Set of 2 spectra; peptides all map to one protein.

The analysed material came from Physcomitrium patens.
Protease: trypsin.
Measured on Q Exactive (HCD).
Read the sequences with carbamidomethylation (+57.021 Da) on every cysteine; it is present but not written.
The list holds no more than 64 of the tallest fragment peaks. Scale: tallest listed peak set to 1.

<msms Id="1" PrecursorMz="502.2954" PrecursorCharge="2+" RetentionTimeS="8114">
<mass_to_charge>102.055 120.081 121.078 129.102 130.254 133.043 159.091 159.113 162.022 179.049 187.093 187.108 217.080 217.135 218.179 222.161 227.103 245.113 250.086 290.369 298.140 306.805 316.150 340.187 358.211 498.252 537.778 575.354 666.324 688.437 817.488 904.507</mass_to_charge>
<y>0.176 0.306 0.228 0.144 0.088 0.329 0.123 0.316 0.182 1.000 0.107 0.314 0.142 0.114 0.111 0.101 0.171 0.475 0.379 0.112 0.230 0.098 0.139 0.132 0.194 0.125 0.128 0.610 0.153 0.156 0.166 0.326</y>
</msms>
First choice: VSEIPFLAK - secure
Explained peaks: {"102.055": "E immonium", "120.081": "F immonium", "129.102": "y1-H2O", "159.113": "a2", "187.108": "b2", "298.140": "b3-H2O", "316.150": "b3", "340.187": "internal EIP", "358.211": "internal IPF", "575.354": "y5", "688.437": "y6", "817.488": "y7", "904.507": "y8"}

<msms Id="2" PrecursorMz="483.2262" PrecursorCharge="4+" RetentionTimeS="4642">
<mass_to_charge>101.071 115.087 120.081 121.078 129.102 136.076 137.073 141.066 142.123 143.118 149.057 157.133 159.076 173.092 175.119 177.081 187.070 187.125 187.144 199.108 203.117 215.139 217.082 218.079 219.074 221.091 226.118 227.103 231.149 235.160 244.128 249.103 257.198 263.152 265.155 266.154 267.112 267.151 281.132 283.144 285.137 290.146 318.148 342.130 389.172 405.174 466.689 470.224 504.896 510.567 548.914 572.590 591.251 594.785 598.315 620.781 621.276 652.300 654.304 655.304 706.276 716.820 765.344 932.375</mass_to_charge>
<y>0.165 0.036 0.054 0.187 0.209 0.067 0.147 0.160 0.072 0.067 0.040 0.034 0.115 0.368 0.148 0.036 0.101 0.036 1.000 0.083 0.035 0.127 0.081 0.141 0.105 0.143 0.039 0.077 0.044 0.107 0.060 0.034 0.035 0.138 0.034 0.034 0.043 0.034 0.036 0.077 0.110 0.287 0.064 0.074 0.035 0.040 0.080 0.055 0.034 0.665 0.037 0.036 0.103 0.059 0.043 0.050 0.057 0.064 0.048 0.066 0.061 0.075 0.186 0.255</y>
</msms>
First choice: TIADPEDKKPEDWDDR - secure
Explained peaks: {"159.076": "internal AD-CO", "175.119": "y1", "187.070": "internal AD", "187.144": "a2", "199.108": "internal PE-CO", "215.139": "b2", "227.103": "internal PE", "244.128": "internal DK", "257.198": "internal KK", "290.146": "y2", "342.130": "internal DPE", "405.174": "y3", "466.689": "y7++", "470.224": "internal PEDK", "510.567": "y12+++", "548.914": "y13+++", "572.590": "y14+++", "591.251": "y4", "594.785": "y9++", "598.315": "internal PEDKK", "652.300": "y10++", "706.276": "y5", "716.820": "y11++", "765.344": "y12++", "932.375": "y7"}

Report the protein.
Calnexin (LOC112279926, A0A2K1KUN5).

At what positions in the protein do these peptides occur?
TIADPEDKKPEDWDDR (223-238), VSEIPFLAK (443-451).

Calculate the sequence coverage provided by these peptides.
25 of 549 residues; coverage 5%.